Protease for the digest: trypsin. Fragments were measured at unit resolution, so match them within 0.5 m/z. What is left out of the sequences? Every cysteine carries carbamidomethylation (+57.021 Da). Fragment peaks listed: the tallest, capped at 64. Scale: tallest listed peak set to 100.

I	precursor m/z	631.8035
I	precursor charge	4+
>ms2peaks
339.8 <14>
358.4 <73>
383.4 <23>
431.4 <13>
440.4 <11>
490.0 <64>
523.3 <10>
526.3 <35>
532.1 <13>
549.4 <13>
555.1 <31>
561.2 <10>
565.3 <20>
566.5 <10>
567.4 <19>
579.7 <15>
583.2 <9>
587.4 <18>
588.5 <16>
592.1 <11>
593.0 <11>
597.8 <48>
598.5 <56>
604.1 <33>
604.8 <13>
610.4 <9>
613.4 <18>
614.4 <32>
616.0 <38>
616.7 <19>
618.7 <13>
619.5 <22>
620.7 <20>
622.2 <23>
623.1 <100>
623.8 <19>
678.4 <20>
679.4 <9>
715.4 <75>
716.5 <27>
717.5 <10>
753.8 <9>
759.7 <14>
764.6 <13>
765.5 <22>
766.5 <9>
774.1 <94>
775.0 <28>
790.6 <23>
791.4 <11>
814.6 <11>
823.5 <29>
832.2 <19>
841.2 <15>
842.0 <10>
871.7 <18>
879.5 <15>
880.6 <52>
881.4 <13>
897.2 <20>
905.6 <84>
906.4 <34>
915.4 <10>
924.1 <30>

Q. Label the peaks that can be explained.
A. 715.4 y6; 358.4 y6^2; 774.1 y13^2; 823.5 y14^2 +V; 880.6 y15^2 +N; 924.1 y16^2 +S; 565.3 b5; 678.4 b6 +L; 339.8 b6^2; 383.4 b7^2 +S; 879.5 b8 +N; 841.2 b15^2; 905.6 b16^2 +E; 604.1 b16^3; 679.4 b6 M+1; 716.5 y6 M+1

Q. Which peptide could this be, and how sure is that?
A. HLAENLSNVNSRDETEPQNQTK - 0.99